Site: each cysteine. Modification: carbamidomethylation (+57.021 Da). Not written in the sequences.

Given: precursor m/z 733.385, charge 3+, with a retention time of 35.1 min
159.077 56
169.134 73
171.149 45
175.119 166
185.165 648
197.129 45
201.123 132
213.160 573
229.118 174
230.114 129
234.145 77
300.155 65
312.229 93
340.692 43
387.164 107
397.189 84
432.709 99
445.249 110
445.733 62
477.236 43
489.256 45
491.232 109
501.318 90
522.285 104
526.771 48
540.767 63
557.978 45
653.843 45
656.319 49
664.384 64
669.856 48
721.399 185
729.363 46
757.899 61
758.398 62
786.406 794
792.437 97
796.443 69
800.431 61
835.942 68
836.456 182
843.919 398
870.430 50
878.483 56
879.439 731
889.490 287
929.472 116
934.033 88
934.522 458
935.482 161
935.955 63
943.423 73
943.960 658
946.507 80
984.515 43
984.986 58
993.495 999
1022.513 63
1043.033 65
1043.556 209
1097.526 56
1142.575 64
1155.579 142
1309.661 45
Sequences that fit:
  LVVEADGGSRGNPGPAGYGAVVR, probability 99%
Modified residues: none
Molecular formula: C94H152N30O31
Explained intensity: 71%
Bond coverage: 16 of 22
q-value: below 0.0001
Protein: Bifunctional protein (Ribonuclease H/phosphoglycerate mutase) (FRAAL2221, Q0RNL6)
Peak assignments: {"175.119": "y1", "185.165": "a2", "201.123": "int VE-CO", "213.160": "b2", "229.118": "int VE", "300.155": "int VEA", "312.229": "b3", "445.249": "y9++", "501.318": "y5", "522.285": "y11++", "664.384": "y6", "721.399": "y7", "757.899": "y16++", "758.398": "y16++ 13C", "786.406": "y17++", "792.437": "y8", "843.919": "y18++", "870.430": "y19-H2O++", "879.439": "y19++", "889.490": "y9", "943.960": "y20++", "946.507": "y10", "984.515": "b10", "984.986": "y21-NH3++", "993.495": "y21++", "1043.033": "y22++", "1043.556": "y11", "1155.579": "b12", "1309.661": "b14"}

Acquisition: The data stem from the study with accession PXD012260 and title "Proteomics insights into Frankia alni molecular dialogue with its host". The sample comes from Frankia alni ACN14a. Recorded for this sample: strain: ACN14a. Peptides were produced with trypsin as the protease. The measurements were made on Q Exactive.